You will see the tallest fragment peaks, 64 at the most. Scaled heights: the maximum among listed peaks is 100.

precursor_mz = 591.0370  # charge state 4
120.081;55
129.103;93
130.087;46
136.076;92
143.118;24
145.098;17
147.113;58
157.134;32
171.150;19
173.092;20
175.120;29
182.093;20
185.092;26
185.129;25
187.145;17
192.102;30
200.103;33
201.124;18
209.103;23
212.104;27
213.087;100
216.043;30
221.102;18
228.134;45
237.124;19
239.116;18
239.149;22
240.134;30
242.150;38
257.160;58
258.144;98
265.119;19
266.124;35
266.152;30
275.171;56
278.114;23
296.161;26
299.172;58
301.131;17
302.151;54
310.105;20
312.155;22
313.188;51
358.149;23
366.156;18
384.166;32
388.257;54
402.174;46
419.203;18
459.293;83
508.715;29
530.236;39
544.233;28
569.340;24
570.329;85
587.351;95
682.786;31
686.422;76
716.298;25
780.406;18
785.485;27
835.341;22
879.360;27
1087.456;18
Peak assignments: 147.113 = y1; 275.171 = y2; 388.257 = y3; 459.293 = y4; 587.351 = y5; 686.422 = y6; 785.485 = y7; 265.119 = b2; 402.174 = b3; 530.236 = b4; 716.298 = b6; 879.360 = b7; 508.715 = b8++; 1087.456 = b9; 544.233 = b9++; 682.786 = b11++; 129.103 = y1-H2O; 130.087 = y1-NH3; 257.160 = y2-H2O; 258.144 = y2-NH3; 570.329 = y5-NH3; 384.166 = b3-H2O; 237.124 = a2; 157.134 = internal AL-CO; 185.092 = internal PD-CO; 185.129 = internal AL; 200.103 = internal QA; 209.103 = internal HA; 212.104 = internal NP; 213.087 = internal PD; 221.102 = internal TH-H2O; 228.134 = internal VQ; 239.116 = internal TH; 242.150 = internal LQ; 266.124 = internal HQ; 278.114 = internal YN; 299.172 = internal VQA; 301.131 = internal YH; 312.155 = internal PDV; 313.188 = internal QAL; 136.076 = imm(Y)
Peptide candidates:
* YTHQGEYHAYNPDVVQALQK	0.99
Elemental formula: C106H153N29O33 | Theoretical neutral mass: 2360.1186 Da | Matched intensity: 76% | Cleavages seen: 15 of 19 | From protein: Glutamate synthase [NADPH] large chain (gltB, B4EXM7) | Organism: Proteus mirabilis | Neutral mass: 2360.119 Da

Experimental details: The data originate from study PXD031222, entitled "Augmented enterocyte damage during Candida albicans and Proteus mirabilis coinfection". The study's record names Candida albicans and Proteus mirabilis HI4320. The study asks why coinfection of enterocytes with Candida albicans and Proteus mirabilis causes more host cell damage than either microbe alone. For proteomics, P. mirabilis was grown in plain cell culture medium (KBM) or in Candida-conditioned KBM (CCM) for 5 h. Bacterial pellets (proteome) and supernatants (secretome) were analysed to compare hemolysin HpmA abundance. For digestion, trypsin was used. Instrument = Q Exactive HF.